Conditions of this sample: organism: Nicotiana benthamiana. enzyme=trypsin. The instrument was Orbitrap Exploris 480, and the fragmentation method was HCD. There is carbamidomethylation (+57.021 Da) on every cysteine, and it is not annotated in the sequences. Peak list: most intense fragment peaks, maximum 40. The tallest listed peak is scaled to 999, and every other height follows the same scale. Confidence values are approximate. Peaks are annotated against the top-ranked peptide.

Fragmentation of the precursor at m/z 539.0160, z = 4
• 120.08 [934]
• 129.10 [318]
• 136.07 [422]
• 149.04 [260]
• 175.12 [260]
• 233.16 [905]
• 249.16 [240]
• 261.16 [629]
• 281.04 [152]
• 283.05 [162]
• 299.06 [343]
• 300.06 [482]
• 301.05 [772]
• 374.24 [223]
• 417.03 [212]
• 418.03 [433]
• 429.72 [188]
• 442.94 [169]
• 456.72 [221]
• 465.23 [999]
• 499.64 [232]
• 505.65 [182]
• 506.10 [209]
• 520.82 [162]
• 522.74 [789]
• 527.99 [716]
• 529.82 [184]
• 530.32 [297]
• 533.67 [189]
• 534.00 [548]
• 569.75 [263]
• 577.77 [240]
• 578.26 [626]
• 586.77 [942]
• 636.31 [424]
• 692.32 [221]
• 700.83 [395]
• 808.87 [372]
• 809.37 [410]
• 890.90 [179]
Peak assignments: 175.12 = y1 +R; 429.72 = y6++; 465.23 = y7++ +A; 522.74 = y8++ +D; 586.77 = y9++ +Q; 636.31 = y10++ +V; 700.83 = y11++ +E; 808.87 = y13++ +SE; 261.16 = b2 +FI; 374.24 = b3 +I; 456.72 = y7-NH3++; 577.77 = y9-H2O++; 578.26 = y9-NH3++; 692.32 = y11-NH3++; 233.16 = a2; 120.08 = F immonium; 136.07 = Y immonium; 809.37 = y13++ 13C
Suggested sequence: FIIYSEEVQDAFEHNRR, probability 99%
Chemical formula: C96H141N27O30
Monoisotopic mass: 2152.0338 Da
Mass error: +0.5 ppm
Cleavages seen: 10 of 16
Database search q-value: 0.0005
Neutral mass: 2152.035 Da
Order not shown by the fragments: F1-I2, S5-E6, F12-R16